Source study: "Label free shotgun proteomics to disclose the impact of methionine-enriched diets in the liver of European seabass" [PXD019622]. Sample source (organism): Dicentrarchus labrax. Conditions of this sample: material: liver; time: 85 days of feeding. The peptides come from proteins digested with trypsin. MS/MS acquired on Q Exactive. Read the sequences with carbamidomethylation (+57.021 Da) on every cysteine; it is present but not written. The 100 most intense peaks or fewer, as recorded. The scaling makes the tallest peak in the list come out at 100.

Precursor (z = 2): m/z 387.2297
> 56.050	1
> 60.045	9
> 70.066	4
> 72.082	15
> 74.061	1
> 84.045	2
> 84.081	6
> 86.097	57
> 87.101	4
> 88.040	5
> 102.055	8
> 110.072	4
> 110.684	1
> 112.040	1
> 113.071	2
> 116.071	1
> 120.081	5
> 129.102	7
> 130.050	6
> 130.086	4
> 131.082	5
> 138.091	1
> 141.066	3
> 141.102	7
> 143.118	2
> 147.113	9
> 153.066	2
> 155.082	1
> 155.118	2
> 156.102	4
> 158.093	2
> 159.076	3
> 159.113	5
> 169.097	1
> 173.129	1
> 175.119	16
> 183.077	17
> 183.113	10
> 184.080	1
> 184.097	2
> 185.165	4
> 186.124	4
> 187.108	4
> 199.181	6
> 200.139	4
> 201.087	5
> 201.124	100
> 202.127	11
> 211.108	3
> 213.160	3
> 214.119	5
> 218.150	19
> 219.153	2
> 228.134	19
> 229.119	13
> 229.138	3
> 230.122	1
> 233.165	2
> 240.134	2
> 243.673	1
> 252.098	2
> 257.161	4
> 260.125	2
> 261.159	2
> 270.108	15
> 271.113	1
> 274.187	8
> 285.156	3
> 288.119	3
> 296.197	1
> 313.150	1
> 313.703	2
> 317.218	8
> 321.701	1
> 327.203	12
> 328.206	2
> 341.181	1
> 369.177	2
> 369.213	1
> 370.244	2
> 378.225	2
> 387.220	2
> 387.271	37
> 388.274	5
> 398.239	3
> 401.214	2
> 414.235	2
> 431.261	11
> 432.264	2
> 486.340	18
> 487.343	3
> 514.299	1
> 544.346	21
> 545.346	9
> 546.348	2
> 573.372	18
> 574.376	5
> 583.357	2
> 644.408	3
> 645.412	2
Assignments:
y1 +R	175.12
y2 +V	274.19
y4 +VI	486.34
y4^2+	243.67
y5 +S	573.37
y6 +A	644.41
b1 +(ac)-S	130.05
b2 +A	201.09
b3 +S	288.12
y1-17	158.09
y2-17	257.16
y3-17	370.24
y6-18^2+	313.70
b2-18	183.08
b3-18	270.11
b4-18	369.18
a1	102.06
a3	260.13
precursor-18^2+	378.23
Imm-S	60.05
Imm-V	72.08
Imm-L/I	86.10
Imm-L/I iso1	87.10
b2-18 iso1	184.08
b3-18 iso1	271.11
y4 iso1	487.34
y5 iso1	574.38
y6 iso1	645.41
Likeliest peptide: (ac)-SASVIVR (prob. 0.98)
PTMs: acetylation on the N-terminus
Theoretical neutral mass: 772.4443 Da
Precursor error: +0.7 ppm
Matched intensity: 34%
Cleavages seen: 5 of 6
Observed mass: 772.445 Da
Order not shown by the fragments: V4-I5